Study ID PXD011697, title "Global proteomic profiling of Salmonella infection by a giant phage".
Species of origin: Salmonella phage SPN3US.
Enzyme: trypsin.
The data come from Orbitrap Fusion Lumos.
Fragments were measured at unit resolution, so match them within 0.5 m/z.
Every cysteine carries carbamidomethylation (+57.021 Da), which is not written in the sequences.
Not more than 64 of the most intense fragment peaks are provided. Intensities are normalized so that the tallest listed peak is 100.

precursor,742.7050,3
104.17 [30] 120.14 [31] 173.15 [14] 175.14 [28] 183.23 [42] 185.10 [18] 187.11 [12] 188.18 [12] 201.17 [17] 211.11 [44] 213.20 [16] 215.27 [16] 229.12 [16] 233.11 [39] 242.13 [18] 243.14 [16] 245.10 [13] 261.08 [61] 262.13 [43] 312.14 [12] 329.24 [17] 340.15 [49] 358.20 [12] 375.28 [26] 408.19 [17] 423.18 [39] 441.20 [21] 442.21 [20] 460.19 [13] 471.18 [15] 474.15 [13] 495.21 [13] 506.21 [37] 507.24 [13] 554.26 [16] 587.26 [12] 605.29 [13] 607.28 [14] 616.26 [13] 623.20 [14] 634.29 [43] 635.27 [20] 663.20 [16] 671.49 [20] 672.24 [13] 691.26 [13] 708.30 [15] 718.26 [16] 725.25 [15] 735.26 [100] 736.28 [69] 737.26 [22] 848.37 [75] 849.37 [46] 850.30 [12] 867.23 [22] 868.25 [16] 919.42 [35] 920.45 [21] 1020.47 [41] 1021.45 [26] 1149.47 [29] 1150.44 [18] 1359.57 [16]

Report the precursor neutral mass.
First m/z − 1.00728, then × 3: 2225.093 Da.

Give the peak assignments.
104.17 is Imm-M, 120.14 is Imm-F, 175.14 is y1, 188.18 is y3 2+, 233.11 is a2, 245.10 is y2-NH3, 261.08 is b2, 262.13 is y2, 358.20 is y3-NH3, 375.28 is y3, 408.19 is b3, 460.19 is y8 2+, 495.21 is b4, 506.21 is y4, 507.24 is y4 iso1, 616.26 is y5-H2O, 623.20 is b6, 634.29 is y5, 635.27 is y5 iso1, 671.49 is y12-H2O 2+, 708.30 is a7, 718.26 is b7-H2O or y6-NH3, 735.26 is y6, 848.37 is y7, 849.37 is y7 iso1, 867.23 is b8, 919.42 is y8, 920.45 is y8 iso1, 1020.47 is y9, 1021.45 is y9 iso1, 1149.47 is y10, 1150.44 is y10 iso1, 1359.57 is y12

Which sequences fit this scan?
MEFSAGLMPLETALTQMLSR
Certainty: 0.99

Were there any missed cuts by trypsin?
The peptide contains none.

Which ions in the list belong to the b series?
b2, b3, b4, b6 and b8.

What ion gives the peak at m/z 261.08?
mz=261.08; ion=b2; description=the first 2 residues (ME), charge 1+

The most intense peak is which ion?
The ion y6 accounts for m/z 735.26: the last 6 residues (TQMLSR), charge 1+.